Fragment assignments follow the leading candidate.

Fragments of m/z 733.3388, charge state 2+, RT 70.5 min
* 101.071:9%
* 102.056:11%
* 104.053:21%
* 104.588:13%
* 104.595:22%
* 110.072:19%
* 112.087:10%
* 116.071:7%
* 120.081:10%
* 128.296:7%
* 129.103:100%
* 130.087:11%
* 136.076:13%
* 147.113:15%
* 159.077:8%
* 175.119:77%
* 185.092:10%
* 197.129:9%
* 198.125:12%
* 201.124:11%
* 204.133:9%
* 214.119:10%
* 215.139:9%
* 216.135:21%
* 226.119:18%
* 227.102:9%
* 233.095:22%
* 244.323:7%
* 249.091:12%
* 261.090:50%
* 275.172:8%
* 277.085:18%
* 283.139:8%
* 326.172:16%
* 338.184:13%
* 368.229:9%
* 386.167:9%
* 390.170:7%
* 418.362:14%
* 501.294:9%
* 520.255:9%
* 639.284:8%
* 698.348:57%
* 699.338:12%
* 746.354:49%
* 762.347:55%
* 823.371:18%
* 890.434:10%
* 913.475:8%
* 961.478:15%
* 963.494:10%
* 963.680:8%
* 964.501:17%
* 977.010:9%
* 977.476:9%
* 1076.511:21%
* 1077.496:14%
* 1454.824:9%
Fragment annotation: 175.119 (y1+ +R), 520.255 (y4+ +VMD), 746.354 (y6+ +PE), 961.478 (y8+ +SK), 1076.511 (y9+ +D), 277.085 (b2+ +M(ox)E), 390.170 (b3+ +I), 326.172 (b3-CH4SO+), 249.091 (a2+), 102.056 (imm(E)), 104.053 (imm(M)), 112.087 (imm(R-NH3))
Assignment: M(ox)EIDSKPEVMDR
Confidence in the match: 0.99
Other contenders: none
Calculated monoisotopic mass: 1464.6589 Da; Error: +2.9 ppm; Explained intensity: 26%; Bond coverage: 6 of 11; Protein match: Chaperone protein ClpB (clpB, Q7WHB6); Taxon: Bordetella bronchiseptica; Order taken from the database: M1-E2, S5-K6, P7-E8, V9-D11

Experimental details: Sample organism: Bordetella bronchiseptica. Conditions of this sample: material: cells; medium: Stainer-Scholte medium. Proteins were proteolysed with trypsin. Instrument for these spectra: Q Exactive.